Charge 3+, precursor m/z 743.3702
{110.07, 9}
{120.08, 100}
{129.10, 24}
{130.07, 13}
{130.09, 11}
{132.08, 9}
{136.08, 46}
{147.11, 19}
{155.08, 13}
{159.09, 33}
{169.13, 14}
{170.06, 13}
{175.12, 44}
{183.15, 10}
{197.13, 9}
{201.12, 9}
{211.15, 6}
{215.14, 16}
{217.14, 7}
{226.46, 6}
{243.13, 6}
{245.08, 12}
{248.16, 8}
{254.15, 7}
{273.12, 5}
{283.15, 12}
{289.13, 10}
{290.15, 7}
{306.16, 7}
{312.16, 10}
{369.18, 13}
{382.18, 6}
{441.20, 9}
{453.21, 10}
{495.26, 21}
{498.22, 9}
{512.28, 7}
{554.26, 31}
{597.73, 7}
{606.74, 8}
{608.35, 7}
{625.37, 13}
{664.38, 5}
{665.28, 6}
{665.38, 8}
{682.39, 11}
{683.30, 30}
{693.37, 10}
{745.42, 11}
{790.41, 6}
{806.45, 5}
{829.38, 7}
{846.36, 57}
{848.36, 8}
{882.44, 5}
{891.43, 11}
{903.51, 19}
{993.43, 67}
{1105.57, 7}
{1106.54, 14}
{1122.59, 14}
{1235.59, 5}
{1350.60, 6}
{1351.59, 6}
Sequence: QGVNLLGPVDEIFYETYDR (very high, 99%)
Theoretical neutral mass: 2227.0797 Da | Mass error: +4.1 ppm | Explained intensity: 65% | Precursor neutral mass: 2227.089 Da
Assignments:
mz,ion
120.08,immonium F
136.08,immonium Y
155.08,int. GP
169.13,int. PV-CO
175.12,y1
197.13,int. PV
215.14,int. EI-CO
243.13,int. EI
245.08,int. DE
254.15,int. GPV
273.12,y2-NH3
290.15,y2
312.16,int. PVD
369.18,int. GPVD
382.18,b4-NH3
441.20,int. PVDE
453.21,y3
495.26,b5-NH3
512.28,b5
554.26,y4
608.35,b6-NH3
625.37,b6
664.38,b7-H2O
665.28,y5-H2O
682.39,b7
683.30,y5
846.36,y6
993.43,y7
1105.57,b11-NH3
1106.54,y8
1122.59,b11
1350.60,y10

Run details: Peptides were generated by digestion with trypsin. Fragment ions were generated by HCD.